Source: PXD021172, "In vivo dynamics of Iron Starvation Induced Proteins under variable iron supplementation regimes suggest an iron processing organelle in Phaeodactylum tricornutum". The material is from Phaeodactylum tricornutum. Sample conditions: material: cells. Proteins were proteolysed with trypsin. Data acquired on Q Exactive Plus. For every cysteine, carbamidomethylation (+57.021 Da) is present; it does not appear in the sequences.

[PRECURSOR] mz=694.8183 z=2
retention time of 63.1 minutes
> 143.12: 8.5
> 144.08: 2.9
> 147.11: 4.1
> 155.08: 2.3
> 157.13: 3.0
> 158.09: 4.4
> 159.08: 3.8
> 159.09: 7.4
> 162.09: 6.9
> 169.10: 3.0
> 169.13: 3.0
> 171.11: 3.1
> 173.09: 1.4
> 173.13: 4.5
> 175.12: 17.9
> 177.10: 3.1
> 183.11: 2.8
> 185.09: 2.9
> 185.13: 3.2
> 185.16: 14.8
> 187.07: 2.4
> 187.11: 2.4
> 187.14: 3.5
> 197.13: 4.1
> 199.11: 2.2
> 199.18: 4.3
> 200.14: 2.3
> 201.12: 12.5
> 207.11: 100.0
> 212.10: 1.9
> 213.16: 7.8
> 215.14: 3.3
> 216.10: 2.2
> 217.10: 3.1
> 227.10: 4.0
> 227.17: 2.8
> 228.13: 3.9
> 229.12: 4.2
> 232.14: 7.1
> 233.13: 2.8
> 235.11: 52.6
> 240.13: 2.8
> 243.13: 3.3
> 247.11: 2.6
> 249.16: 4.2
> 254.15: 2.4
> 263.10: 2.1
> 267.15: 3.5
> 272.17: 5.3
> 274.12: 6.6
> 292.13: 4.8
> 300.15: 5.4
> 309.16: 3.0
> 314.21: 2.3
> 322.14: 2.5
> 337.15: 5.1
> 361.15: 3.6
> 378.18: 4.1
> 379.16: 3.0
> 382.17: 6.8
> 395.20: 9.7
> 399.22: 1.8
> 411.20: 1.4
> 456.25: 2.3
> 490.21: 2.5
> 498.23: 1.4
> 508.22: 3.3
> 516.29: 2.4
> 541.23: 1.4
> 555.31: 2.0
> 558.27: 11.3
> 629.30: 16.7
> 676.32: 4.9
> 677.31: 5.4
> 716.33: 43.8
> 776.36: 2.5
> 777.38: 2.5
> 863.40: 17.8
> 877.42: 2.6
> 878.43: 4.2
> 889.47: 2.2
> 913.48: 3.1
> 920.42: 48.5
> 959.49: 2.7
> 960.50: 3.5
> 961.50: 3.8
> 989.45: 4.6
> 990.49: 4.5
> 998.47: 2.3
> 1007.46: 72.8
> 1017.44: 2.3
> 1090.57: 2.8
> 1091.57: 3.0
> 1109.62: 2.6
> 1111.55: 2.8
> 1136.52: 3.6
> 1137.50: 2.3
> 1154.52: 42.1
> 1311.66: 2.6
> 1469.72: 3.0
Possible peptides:
1. SFFSGFSAYYGR (confidence 99%)
PTMs: none | Intensity explained: 65% | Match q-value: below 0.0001
Fragment ions: 158.09 y1-NH3 | 159.08 int(SA) | 175.12 y1 | 207.11 a2 | 217.10 b2-H2O | 232.14 y2 | 235.11 b2 | 274.12 int(FSG-H2O) | 292.13 int(FSG) | 322.14 int(SAY) | 378.18 y3-NH3 | 379.16 int(SGFS) | 382.17 b3 | 395.20 y3 | 508.22 b5-H2O | 541.23 y4-NH3 | 558.27 y4 | 629.30 y5 | 716.33 y6 | 863.40 y7 | 920.42 y8 | 989.45 y9-H2O | 1007.46 y9 | 1136.52 y10-H2O | 1137.50 y10-NH3 | 1154.52 y10